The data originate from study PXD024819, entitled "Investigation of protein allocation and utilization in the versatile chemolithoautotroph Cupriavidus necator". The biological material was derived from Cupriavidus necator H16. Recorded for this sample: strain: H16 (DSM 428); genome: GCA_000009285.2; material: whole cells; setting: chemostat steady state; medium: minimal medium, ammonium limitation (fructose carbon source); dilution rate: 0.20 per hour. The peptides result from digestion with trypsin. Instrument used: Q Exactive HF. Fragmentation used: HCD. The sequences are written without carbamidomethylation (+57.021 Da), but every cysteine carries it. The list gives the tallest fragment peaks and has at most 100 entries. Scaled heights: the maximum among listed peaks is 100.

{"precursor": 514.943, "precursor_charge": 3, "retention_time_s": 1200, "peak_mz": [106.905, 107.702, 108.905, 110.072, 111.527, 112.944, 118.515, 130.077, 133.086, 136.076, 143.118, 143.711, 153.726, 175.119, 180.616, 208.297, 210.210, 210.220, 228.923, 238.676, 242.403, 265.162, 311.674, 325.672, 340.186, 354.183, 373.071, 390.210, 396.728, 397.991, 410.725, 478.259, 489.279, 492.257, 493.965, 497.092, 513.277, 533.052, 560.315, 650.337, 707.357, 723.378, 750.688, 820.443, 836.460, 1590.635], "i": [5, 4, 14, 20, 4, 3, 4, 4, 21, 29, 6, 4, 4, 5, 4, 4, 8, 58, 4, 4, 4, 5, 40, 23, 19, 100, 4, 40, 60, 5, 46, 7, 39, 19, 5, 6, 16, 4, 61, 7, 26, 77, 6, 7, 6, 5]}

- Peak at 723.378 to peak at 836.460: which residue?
  Difference 113.082, in line with leucine or isoleucine (L/I) (residue mass 113.084).

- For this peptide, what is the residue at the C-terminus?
  Arginine, i.e. R.

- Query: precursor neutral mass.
  The expression (m/z − 1.00728) × 3 evaluates to 1541.807 Da.

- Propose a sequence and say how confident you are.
  LRNEHGIYAVGTGR, near certain

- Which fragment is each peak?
  175.119 (y1), 390.210 (y4), 489.279 (y5), 560.315 (y6), 723.378 (y7), 836.460 (y8), 513.277 (b4), 650.337 (b5), 325.672 (b5^2), 707.357 (b6), 354.183 (b6^2), 820.443 (b7), 410.725 (b7^2), 492.257 (b8^2), 110.072 (immonium H), 136.076 (immonium Y)

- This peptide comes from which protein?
  Aminotransferase (tyrB1, Q0KCH9), residues 363 to 376.

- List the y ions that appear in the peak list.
  y1, y4, y5, y6, y7 and y8.

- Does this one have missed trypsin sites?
  Total missed: 1 (after R2).

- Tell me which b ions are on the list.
  b4, b5, b6, b7 and b8.